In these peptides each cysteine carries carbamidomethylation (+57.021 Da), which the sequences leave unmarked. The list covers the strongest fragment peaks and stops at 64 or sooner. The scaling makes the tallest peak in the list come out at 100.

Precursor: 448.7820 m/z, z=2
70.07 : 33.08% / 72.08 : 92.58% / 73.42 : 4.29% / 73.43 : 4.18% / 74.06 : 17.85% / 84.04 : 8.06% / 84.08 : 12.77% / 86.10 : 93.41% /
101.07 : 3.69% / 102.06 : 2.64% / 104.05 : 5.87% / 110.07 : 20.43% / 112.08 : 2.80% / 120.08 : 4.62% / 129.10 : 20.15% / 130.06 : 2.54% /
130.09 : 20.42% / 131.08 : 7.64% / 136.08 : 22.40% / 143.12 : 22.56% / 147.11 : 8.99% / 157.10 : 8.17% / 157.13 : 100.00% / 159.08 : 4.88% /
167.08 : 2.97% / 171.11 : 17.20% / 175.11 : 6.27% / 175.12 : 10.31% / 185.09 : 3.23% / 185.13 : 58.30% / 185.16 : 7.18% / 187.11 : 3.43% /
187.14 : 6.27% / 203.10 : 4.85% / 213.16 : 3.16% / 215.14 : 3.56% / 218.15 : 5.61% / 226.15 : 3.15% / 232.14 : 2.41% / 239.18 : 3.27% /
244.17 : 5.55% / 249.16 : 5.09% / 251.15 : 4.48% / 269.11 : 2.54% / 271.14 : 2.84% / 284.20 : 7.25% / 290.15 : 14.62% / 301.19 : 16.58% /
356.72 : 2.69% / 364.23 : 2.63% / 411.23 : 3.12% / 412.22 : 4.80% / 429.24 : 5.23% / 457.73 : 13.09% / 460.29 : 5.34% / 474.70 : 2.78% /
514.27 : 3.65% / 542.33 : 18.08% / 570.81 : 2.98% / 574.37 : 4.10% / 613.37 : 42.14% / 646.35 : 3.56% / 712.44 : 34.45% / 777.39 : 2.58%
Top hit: ALVALQGPK
Reliability: high, 99%
Elemental formula: C41H73N11O11
Precursor error: +0.4 ppm
From protein: Aminomethyltransferase (NEMVEDRAFT_v1g137645, A7SY95)
Location: 145-153
Peak assignments: P immonium 70.07, V immonium 72.08, Q-NH3 immonium 84.04, K-NH3 immonium 84.08, L/I immonium 86.10, Q immonium 101.07, y1-H2O 129.10, y1-NH3 130.09, int. VA-CO 143.12, y1 147.11, a2 157.13, int. VA 171.11, b2 185.13, int. LV-CO 185.16, int. LV 213.16, y2-H2O 226.15, y2 244.17, b3 284.20, y3 301.19, y7(2+) 356.72, y4-H2O 411.23, y4-NH3 412.22, y4 429.24, y5 542.33, y6 613.37, y7 712.44

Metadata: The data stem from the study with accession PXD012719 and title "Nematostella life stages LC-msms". Organism(s): Nematostella vectensis. Enzyme: trypsin. Note that the data were acquired on Q Exactive with HCD fragmentation.